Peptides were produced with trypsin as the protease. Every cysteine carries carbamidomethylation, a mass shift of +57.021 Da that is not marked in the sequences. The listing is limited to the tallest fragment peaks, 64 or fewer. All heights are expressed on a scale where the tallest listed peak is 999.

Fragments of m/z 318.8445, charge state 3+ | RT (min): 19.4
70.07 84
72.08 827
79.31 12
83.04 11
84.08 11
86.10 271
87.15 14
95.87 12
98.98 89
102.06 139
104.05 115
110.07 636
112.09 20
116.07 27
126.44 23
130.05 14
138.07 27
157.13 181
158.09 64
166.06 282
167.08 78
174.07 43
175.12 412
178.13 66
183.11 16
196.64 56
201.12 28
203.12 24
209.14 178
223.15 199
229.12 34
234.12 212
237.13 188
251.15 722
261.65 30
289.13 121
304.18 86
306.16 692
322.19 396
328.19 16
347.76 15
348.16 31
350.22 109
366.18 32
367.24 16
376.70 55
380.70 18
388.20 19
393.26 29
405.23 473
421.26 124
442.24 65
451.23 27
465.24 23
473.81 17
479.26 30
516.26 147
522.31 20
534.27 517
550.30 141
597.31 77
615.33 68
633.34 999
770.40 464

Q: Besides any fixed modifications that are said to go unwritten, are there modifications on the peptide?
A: No reportable modification.

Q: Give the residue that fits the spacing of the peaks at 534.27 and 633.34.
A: Between the peaks lies a gap of 99.07, matching valine (V), for which the residue mass is 99.07.

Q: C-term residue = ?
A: Arginine, i.e. R.

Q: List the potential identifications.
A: ALHVEVMR [99%]

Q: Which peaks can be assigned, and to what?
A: imm(V) = 72.08; imm(L/I) = 86.10; imm(E) = 102.06; imm(M) = 104.05; imm(H) = 110.07; imm(R-17) = 112.09; a2 = 157.13; y1-17 = 158.09; y1 = 175.12; internal-VE-28 = 201.12; y3^2 = 203.12; internal-HV-28 = 209.14; internal-LH-28 = 223.15; internal-VE = 229.12; internal-HV = 237.13; internal-LH = 251.15; y2-17 = 289.13; b3-18 = 304.18; y2 = 306.16; b3 = 322.19; internal-VEV = 328.19; internal-HVE-18 = 348.16; internal-LHV = 350.22; internal-HVE = 366.18; y6-18^2 = 376.70; y3-17 = 388.20; a4 = 393.26; y3 = 405.23; b4 = 421.26; y7^2 = 442.24; internal-LHVE = 479.26; y4-18 = 516.26; a5 = 522.31; y4 = 534.27; b5 = 550.30; y5-18 = 615.33; y5 = 633.34; y6 = 770.40

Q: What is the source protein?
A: Fe2OG dioxygenase domain-containing protein (SMACR_02180, A0A8S8ZYS7), residues 158 to 165.